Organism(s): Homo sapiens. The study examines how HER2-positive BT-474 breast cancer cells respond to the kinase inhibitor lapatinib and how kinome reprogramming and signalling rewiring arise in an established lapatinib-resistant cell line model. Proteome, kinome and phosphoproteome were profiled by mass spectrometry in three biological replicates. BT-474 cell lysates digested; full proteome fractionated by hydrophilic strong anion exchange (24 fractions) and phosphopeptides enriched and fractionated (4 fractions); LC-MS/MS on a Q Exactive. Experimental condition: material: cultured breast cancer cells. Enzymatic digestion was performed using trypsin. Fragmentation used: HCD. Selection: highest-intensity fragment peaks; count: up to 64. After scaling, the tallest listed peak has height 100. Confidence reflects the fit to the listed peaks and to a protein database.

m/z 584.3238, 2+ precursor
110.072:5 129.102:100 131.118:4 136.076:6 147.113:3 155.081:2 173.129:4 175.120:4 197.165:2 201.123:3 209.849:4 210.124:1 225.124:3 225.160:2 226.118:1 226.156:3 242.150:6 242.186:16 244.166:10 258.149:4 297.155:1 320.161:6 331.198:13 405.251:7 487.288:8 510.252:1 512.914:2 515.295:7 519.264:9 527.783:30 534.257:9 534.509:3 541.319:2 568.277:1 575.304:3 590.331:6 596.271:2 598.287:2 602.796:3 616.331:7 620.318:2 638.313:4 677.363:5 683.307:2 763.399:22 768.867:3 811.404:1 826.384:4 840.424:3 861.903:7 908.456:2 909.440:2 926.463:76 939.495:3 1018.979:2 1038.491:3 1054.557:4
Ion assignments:
y1 +K	147.11
y2 +P	244.17
y3 +S	331.20
y5 +GV	487.29
y6 +E	616.33
y7 +F	763.40
y8 +Y	926.46
y9 +K	1054.56
y9²⁺	527.78
b2 +IK	242.19
b3 +Y	405.25
y1-H2O	129.10
y2-H2O	226.16
y8-H2O	908.46
y8-NH3	909.44
b2-NH3	225.16
KYFE internal	568.28
imm(Y)	136.08
Top candidate: IKYFEGVSPK - 0.99
Modifications: none
Monoisotopic mass: 1166.6336 Da
Precursor mass error: -0.4 ppm
Bond coverage: 8 of 9
Protein match: DNA-dependent protein kinase catalytic subunit (PRKDC, P78527)
Location: 680-689
Precursor neutral mass: 1166.633 Da
Order not shown by the fragments: G6-V7